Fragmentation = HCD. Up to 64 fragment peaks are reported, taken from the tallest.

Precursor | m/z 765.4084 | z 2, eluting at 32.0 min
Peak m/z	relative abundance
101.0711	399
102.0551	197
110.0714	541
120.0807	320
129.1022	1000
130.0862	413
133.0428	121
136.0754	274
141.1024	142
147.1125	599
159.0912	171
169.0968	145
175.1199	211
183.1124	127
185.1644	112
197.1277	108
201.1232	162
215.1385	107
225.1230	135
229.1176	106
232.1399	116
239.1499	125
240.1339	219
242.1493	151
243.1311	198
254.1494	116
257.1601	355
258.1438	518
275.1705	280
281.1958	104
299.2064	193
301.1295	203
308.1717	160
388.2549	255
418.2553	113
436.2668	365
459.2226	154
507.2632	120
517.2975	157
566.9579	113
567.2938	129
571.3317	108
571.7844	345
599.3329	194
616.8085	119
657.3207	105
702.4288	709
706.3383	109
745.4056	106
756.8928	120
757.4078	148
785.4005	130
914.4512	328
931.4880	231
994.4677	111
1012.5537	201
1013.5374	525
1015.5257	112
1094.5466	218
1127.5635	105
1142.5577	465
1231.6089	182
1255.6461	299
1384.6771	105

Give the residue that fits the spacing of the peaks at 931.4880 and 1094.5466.
Taking the difference yields 163.0586, in agreement with tyrosine (Y), residue mass 163.0633.

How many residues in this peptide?
12 amino acid residues.

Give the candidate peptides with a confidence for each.
KGIHYWEVELQK
P(correct): 0.99
Other candidates: none

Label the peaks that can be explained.
y1-H2O+: 129.1022
y1+: 147.1125
immonium H: 110.0714
y2-NH3+: 258.1438
b9+: 1142.5577
y1-NH3+: 130.0862
immonium Q: 101.0711
b4+: 436.2668
y2-H2O+: 257.1601
b9++: 571.7844
b7+: 914.4512
b10+: 1255.6461
y2+: 275.1705
immonium Y: 136.0754
y3+: 388.2549
y7+: 931.4880
y8+: 1094.5466
internal-HY: 301.1295
immonium E: 102.0551
b5+: 599.3329
b3+: 299.2064
y9+: 1231.6089
immonium W: 159.0912
internal-EV-CO: 201.1232
internal-GIH: 308.1717
y4+: 517.2975
internal-LQ: 242.1493
b2-NH3+: 169.0968
b6+: 785.4005
b8++: 507.2632
precursor-NH3++: 756.8928
b4-H2O+: 418.2553
a5+: 571.3317
internal-EV: 229.1176
y6+: 745.4056
y11-NH3+: 1384.6771
b3-H2O+: 281.1958

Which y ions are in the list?
y1, y2, y3, y4, y6, y7, y8 and y9.

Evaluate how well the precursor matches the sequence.
Calculation gives m/z 765.4092, hence an error of -1.0 ppm.

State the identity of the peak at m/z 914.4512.
m/z: 914.4512 | Ion: b7+ | Description: the first 7 residues (KGIHYWE), charge 1+